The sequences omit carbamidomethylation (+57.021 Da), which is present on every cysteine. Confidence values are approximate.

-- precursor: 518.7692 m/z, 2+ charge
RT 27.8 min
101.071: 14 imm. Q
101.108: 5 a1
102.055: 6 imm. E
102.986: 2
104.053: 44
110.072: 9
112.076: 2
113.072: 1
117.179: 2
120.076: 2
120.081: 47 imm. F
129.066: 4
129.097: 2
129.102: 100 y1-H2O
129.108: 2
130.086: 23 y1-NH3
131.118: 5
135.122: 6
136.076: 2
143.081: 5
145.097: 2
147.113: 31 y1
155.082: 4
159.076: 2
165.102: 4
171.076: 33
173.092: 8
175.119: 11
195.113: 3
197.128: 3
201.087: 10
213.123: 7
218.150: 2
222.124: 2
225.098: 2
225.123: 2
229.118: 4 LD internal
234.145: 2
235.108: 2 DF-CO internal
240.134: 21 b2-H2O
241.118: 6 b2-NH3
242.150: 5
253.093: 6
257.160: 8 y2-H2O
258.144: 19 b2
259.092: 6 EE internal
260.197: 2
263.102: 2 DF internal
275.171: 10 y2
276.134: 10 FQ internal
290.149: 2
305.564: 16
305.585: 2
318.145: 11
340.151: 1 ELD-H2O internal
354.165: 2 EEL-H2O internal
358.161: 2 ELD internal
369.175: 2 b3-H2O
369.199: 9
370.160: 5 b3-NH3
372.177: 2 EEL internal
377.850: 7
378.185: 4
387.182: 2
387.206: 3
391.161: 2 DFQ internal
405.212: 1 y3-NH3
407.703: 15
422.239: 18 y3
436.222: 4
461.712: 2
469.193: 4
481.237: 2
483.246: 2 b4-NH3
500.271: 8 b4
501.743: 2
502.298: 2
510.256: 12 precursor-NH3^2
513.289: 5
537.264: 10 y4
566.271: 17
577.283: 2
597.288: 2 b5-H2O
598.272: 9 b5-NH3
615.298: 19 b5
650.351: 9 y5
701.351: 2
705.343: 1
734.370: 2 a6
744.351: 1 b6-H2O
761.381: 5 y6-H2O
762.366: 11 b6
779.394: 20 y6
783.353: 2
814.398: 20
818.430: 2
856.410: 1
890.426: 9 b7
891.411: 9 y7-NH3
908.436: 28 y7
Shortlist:
#1 KEELDFQK [secure, 99%]
Intensity explained: 60% | Cleavages seen: 7 of 7 | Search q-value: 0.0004 | From protein: Prelamin-A/C (Lmna, P48678) | Protein's organism: Mus musculus | Specificity: one end was not made by the enzyme | Order not fixed by the main ion series: none

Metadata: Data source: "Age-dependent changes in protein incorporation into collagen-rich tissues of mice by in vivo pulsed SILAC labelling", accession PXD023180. The origin of the sample is Mus musculus. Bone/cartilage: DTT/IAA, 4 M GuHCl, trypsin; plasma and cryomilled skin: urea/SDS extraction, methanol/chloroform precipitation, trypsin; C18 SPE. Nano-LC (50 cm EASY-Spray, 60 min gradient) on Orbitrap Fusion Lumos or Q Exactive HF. Sample details: treatment: pulsed SILAC heavy lysine diet. Protease for the digest: trypsin. Fragmentation: HCD.